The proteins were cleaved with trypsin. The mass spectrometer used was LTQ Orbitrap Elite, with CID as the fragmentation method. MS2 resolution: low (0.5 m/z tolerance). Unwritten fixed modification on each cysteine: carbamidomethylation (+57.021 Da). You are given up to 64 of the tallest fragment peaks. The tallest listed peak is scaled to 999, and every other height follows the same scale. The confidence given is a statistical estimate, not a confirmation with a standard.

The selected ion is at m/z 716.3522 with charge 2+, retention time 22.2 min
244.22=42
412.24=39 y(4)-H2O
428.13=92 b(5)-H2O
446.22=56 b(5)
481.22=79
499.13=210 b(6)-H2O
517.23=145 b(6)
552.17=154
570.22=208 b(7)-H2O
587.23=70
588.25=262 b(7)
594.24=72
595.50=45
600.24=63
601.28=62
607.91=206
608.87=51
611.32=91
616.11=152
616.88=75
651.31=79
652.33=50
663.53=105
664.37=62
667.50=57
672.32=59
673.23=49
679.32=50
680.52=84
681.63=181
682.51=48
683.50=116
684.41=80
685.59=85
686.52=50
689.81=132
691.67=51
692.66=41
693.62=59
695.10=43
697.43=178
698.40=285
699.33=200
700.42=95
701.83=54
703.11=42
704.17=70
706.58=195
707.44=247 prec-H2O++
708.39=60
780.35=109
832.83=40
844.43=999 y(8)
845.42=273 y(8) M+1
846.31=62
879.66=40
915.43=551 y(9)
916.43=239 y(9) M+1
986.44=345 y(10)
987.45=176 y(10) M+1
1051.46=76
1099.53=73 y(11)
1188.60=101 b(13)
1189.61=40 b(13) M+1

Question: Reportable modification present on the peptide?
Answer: No.

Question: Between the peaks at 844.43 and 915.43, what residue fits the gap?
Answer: That is a gap of 71.00, so it matches alanine (A) (residue mass 71.04).

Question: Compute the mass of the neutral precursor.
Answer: Multiplying (m/z − 1.00728) by 2 gives a neutral mass of 1430.690 Da.

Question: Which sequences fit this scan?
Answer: SSSALAAPDTTADPK
Match confidence: 99%

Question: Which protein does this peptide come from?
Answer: AT-rich interaction domain 1B (Arid1b, A0ABK0M6J6), residues 1887 to 1901; number of other genes with the same peptide: 1.

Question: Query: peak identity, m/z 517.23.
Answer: m/z 517.23 is identified as b(6), representing the first 6 residues (SSSALA), charge 1+.

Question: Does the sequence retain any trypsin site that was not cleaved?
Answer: Zero.